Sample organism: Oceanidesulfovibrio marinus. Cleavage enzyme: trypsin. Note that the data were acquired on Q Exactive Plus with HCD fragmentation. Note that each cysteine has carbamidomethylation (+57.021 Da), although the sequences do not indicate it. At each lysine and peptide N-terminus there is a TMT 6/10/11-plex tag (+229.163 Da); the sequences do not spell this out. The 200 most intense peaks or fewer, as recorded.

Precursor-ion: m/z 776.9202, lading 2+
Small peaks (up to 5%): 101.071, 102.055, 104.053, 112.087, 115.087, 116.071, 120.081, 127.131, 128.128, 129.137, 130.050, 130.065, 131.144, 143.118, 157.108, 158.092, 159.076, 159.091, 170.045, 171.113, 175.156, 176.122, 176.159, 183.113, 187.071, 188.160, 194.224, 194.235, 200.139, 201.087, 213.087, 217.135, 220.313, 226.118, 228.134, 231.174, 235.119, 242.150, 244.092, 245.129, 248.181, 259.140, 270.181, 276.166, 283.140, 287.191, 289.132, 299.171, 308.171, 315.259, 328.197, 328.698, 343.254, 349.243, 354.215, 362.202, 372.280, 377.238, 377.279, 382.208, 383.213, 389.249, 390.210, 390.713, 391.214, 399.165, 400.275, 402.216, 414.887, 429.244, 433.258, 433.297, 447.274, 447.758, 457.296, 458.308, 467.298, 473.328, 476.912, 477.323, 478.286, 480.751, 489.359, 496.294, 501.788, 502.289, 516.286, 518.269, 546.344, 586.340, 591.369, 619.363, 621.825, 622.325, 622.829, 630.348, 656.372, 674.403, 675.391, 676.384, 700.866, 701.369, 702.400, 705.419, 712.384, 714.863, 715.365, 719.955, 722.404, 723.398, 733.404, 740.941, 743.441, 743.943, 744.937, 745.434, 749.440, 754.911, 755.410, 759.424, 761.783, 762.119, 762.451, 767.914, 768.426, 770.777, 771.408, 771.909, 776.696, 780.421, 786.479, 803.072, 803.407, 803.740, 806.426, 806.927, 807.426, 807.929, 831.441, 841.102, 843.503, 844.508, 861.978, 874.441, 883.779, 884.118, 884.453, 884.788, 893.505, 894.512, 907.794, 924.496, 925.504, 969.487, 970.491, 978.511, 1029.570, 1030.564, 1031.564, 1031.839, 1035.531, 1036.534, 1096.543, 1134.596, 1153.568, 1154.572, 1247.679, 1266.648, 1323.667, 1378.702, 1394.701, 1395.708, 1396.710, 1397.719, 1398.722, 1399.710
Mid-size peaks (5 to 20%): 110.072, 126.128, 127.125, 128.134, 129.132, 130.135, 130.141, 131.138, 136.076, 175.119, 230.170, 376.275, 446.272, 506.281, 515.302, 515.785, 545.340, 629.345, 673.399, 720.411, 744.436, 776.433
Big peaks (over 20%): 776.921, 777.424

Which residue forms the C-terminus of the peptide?
That is arginine (R).

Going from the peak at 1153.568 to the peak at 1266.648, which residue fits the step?
The interval measures 113.080 and matches leucine or isoleucine (L/I), residue mass 113.084.

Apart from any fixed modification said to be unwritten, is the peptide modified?
No, nothing to report.

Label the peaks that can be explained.
175.119 = y1 +R | 722.404 = y6 | 924.496 = y8 +TT | 1096.543 = y10 +GD | 1153.568 = y11 +G | 1266.648 = y12 +I | 287.191 = b1 +G | 400.275 = b2 +I | 457.296 = b3 +G | 629.345 = b5 +GD | 831.441 = b7 +TT | 978.511 = b8 +F | 1035.531 = b9 +G | 1134.596 = b10 +V | 1247.679 = b11 +L | 157.108 = y1-H2O | 158.092 = y1-NH3 | 289.132 = y2-NH3 | 402.216 = y3-NH3 | 806.426 = y7-NH3 | 712.384 = b6-H2O | 372.280 = a2 | 767.914 = parent-H2O(2+) | 776.921 = parent(2+) | 228.134 = internal IGG | 270.181 = internal GVL | 104.053 = immonium M | 112.087 = immonium R-NH3 | 120.081 = immonium F | 230.170 = intact tag | 126.128 = reporter ion | 127.125 = reporter ion | 127.131 = reporter ion | 128.128 = reporter ion | 128.134 = reporter ion | 129.132 = reporter ion | 129.137 = reporter ion | 130.135 = reporter ion | 130.141 = reporter ion | 131.138 = reporter ion | 131.144 = reporter ion | 176.122 = y1 13C | 231.174 = intact tag 13C | 630.348 = b5 13C | 777.424 = parent(2+) 13C | 925.504 = y8 13C | 1036.534 = b9 13C | 1154.572 = y11 13C

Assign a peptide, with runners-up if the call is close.
GIGGDTTFGVLMR - confident